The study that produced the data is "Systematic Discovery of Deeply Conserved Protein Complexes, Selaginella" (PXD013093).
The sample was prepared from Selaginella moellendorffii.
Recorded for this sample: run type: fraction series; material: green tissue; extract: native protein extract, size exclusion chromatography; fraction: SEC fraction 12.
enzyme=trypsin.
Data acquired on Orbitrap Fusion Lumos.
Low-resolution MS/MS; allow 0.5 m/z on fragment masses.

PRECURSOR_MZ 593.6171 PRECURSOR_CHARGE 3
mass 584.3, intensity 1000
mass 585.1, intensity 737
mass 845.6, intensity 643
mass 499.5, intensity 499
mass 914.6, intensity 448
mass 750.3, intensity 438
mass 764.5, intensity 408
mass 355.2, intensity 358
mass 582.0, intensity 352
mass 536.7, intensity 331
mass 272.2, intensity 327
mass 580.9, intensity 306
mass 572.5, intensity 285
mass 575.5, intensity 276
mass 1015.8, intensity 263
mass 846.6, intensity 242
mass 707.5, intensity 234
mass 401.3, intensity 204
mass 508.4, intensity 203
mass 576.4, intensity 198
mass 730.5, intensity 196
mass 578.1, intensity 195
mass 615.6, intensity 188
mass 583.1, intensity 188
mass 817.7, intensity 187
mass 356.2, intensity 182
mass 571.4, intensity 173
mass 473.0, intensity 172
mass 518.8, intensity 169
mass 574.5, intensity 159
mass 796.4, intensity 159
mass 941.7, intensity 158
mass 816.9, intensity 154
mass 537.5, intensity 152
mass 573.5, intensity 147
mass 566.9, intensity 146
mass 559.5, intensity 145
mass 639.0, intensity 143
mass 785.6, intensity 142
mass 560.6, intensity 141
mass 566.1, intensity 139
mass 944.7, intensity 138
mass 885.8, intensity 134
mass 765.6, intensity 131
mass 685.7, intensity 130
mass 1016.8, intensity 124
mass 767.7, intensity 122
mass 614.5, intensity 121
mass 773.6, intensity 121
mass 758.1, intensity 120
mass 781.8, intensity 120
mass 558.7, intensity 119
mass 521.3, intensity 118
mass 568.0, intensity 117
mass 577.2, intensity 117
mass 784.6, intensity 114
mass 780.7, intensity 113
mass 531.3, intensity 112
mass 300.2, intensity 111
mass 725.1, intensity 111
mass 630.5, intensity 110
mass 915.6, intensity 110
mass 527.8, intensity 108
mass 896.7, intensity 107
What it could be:
- HNM[Oxidation]LSPFTAGWQM[Oxidation]VK (secure)
Modified residues: oxidation on M3 and oxidation on M13; Calculated monoisotopic mass: 1777.8280 Da; Matched intensity: 20%; Bond coverage: 6 of 14; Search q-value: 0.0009; Neutral mass: 1777.829 Da
Labelled peaks: 300.2 (b_5++), 473.0 (b_8++), 499.5 (b_9-H2O++), 508.4 (b_9++), 521.3 (y_4), 536.7 (b_10++), 707.5 (y_5), 764.5 (y_6), 765.6 (y_6 13C), 767.7 (b_13++), 944.7 (b_8), 1015.8 (b_9), 1016.8 (b_9 13C)